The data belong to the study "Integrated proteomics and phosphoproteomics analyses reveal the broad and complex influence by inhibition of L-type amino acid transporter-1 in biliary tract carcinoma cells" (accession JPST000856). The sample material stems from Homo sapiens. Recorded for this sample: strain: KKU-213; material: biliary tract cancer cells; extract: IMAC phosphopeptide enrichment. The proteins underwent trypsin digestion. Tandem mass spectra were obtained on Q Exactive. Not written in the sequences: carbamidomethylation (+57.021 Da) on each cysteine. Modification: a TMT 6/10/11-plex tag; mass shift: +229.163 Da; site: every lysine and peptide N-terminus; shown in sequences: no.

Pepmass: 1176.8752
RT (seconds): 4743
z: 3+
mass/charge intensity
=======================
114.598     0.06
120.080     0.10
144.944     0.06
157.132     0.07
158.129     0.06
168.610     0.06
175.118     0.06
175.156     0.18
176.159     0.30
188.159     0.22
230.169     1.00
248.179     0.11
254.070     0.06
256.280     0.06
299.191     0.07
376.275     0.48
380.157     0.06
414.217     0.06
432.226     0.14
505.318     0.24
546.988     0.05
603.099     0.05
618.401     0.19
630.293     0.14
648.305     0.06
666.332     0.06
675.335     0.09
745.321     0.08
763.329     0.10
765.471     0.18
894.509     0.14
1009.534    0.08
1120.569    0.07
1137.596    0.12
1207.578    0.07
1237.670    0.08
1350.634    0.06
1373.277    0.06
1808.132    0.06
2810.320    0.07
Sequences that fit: {"SDTDDNKDS(ph)AAFEDNEVQDEFLEK": 0.90}
Modified residues: phosphorylation on S9
Precursor mass error: -1.0 ppm
Matched intensity: 63%
Bonds covered: 11 of 23
Organism: Homo sapiens
Order taken from the database: S1-D2, T3-D4, N6-D8, S9-V17
Annotated peaks: [(230.169, "tag ion"), (376.275, "y1"), (505.318, "y2"), (618.401, "y3"), (765.471, "y4"), (894.509, "y5"), (630.293, "b4-H2O"), (432.226, "b2"), (1137.596, "y7"), (763.329, "b5"), (120.080, "imm. F"), (675.335, "b8²⁺"), (745.321, "b5-H2O"), (1009.534, "y6"), (1120.569, "y7-NH3"), (648.305, "b4"), (414.217, "b2-H2O"), (666.332, "b8-H2O²⁺")]